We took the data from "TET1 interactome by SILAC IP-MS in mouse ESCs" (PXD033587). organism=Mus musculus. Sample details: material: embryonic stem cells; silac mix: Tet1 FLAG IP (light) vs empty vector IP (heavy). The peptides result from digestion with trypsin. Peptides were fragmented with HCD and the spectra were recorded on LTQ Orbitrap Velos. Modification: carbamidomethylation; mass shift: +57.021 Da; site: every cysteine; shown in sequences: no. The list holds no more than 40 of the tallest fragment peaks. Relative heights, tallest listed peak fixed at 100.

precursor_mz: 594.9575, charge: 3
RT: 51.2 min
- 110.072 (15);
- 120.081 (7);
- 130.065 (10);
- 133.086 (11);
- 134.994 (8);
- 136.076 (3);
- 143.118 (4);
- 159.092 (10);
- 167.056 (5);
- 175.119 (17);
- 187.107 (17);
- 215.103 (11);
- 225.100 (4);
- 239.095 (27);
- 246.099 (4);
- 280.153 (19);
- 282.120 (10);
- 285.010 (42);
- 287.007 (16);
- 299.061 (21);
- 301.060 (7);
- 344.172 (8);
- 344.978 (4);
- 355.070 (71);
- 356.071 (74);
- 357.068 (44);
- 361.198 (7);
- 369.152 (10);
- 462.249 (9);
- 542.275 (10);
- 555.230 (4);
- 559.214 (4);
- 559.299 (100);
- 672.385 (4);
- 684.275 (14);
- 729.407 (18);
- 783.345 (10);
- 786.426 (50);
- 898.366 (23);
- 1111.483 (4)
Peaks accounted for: [(175.12, "y1 +R"), (361.20, "y2 +W"), (462.25, "y3 +T"), (559.30, "y4 +P"), (280.15, "y4++"), (672.39, "y5 +L"), (729.41, "y6 +G"), (786.43, "y7 +G"), (282.12, "b3 +GSH"), (369.15, "b4 +S"), (555.23, "b5 +W"), (684.28, "b6 +E"), (783.35, "b7 +V"), (898.37, "b8 +D"), (1111.48, "b11 +VGG"), (344.17, "y2-NH3"), (542.28, "y4-NH3"), (187.11, "VD-CO internal"), (215.10, "VD internal"), (225.10, "SH internal"), (110.07, "immonium H"), (159.09, "immonium W")]
Peptide call: GSHSWEVDVGGLPTWR - 99%
Modified residues: none
Monoisotopic mass: 1781.8485 Da
Precursor error: +1.2 ppm
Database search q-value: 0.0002
Organism: Mus musculus
Precursor neutral mass: 1781.851 Da